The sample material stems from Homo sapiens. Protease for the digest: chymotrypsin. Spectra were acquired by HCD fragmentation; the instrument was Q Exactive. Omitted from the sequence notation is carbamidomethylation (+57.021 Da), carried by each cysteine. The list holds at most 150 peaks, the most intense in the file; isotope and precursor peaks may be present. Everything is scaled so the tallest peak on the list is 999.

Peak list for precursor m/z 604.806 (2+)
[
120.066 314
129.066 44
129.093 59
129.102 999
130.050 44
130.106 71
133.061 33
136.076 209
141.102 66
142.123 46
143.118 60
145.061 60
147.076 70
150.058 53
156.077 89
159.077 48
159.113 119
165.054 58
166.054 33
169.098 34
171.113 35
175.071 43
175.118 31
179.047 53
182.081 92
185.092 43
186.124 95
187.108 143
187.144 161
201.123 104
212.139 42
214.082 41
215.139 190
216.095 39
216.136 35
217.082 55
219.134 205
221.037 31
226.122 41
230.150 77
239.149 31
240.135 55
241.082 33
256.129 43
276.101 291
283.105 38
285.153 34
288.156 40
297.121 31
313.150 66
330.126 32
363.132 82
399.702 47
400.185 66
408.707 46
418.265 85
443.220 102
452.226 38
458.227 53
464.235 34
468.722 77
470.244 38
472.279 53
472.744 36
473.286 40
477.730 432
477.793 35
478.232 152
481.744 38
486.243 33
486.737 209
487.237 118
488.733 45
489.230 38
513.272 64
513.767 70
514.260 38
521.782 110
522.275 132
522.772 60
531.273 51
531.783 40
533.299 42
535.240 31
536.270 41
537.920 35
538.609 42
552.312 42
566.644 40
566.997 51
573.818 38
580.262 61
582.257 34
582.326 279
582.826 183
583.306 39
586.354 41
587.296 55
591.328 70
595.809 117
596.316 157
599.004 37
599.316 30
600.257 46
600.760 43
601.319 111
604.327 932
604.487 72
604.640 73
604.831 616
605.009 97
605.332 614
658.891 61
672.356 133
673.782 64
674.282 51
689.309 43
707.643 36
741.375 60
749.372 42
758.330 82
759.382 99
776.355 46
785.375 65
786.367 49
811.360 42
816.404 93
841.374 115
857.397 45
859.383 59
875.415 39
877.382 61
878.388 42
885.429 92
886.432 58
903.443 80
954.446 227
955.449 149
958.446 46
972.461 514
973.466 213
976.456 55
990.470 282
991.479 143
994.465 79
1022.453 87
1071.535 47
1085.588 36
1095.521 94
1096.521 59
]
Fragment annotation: 120.066 = y1 | 187.144 = a2 | 201.123 = y2-H2O | 215.139 = b2 | 219.134 = y2 | 288.156 = y3-H2O | 330.126 = EEA internal | 399.702 = b8-H2O²⁺ | 408.707 = b8²⁺ | 443.220 = b9-H2O²⁺ | 452.226 = b9²⁺ | 458.227 = KEEA internal | 472.279 = b4 | 486.737 = b10-H2O²⁺ | 487.237 = b10-H2O²⁺ isotope | 488.733 = y10-H2O²⁺ | 489.230 = y10-H2O²⁺ isotope | 536.270 = b11-H2O²⁺ | 583.306 = b5-H2O | 595.809 = precursor-H2O²⁺ | 596.316 = precursor-H2O²⁺ isotope | 601.319 = b5 | 672.356 = b6 | 741.375 = b7-H2O | 759.382 = b7 | 816.404 = b8 | 885.429 = b9-H2O | 886.432 = b9-H2O isotope | 903.443 = b9 | 972.461 = b10-H2O | 973.466 = b10-H2O isotope | 976.456 = y10-H2O | 990.470 = b10 | 991.479 = b10 isotope | 994.465 = y10 | 1071.535 = b11-H2O | 1095.521 = y11 | 1096.521 = y11 isotope
Assignment: ITKEEASGSSVT, probability 99%
PTMs: none | Intensity explained: 29% | Bonds covered: 10 of 11 | Species: Homo sapiens | Residues the ladder does not order: K3-E4